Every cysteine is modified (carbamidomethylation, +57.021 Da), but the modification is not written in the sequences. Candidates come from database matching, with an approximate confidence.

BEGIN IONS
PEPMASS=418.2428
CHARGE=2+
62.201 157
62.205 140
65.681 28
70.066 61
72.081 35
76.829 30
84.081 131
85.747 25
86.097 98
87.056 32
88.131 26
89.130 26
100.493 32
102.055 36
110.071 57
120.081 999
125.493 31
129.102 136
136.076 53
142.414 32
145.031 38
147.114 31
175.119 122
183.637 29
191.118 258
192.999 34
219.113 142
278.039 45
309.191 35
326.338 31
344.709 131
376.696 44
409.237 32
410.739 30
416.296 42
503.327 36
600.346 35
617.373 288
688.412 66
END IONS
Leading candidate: FANSLKR
Confidence in the match: firm
Modifications: none | Formula: C37H62N12O10 | Intensity explained: 67% | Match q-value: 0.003 | Observed mass: 834.471 Da | Specificity: one end was not made by the enzyme | Order not fixed by the main ion series: L5-K6
What each peak is: 84.081 is imm K-NH3; 86.097 is imm L/I; 87.056 is imm N; 120.081 is imm F; 175.119 is y1; 191.118 is a2; 219.113 is b2; 309.191 is y5++; 344.709 is y6++; 409.237 is precursor-H2O++; 416.296 is y3; 503.327 is y4; 600.346 is y5-NH3; 617.373 is y5; 688.412 is y6

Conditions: Origin (species): Arabidopsis thaliana. The enzyme used for digestion was trypsin. Data acquired on Q Exactive. Note that fragments of known charge are reported as if singly charged.